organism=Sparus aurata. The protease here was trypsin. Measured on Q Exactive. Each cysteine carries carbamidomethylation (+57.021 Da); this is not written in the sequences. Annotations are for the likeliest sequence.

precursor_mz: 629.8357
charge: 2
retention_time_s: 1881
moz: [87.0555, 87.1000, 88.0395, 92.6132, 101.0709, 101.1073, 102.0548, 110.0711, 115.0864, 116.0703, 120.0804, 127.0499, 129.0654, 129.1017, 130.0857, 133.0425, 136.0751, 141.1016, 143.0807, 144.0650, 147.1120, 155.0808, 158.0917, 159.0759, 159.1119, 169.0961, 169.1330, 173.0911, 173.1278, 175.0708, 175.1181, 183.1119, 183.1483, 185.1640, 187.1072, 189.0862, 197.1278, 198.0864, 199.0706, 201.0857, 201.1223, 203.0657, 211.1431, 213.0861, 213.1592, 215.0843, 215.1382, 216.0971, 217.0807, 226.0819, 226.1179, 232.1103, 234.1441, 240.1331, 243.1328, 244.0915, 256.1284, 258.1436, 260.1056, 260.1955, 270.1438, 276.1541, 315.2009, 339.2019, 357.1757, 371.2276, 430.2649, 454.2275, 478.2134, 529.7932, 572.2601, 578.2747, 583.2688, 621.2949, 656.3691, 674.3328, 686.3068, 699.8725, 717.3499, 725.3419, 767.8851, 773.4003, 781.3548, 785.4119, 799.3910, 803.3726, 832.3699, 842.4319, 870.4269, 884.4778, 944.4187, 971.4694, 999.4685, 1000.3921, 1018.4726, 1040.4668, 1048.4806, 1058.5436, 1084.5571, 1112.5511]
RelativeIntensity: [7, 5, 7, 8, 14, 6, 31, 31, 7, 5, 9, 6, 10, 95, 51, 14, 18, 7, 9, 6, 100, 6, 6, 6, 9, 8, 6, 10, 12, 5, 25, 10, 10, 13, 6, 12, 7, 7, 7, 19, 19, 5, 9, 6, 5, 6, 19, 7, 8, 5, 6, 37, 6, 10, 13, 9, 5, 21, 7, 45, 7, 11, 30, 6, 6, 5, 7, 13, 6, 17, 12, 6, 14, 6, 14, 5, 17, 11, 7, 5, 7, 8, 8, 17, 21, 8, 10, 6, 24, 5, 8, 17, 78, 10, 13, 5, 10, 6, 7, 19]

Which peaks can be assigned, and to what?
y1 +K = 147.1120, y2 +L = 260.1955, y9(2+) = 529.7932, b2 +AE = 201.0857, b6 = 686.3068, b7 +I = 799.3910, b8 +A = 870.4269, b9 +E = 999.4685, b10 +L = 1112.5511, y1-H2O = 129.1017, y1-NH3 = 130.0857, y3-H2O = 371.2276, a2 = 173.0911, a8 = 842.4319, a9 = 971.4694, a10 = 1084.5571, immonium K = 101.1073, immonium E = 102.0548

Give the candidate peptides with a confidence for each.
AEERAEIAELK
P(correct): 0.99

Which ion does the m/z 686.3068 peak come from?
m/z 686.3068, ion b6, the first 6 residues (AEERAE), charge 1+.

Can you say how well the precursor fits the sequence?
Compared with the calculated m/z (629.8355), the error amounts to +0.3 ppm.

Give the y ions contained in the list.
y1, y2 and y9.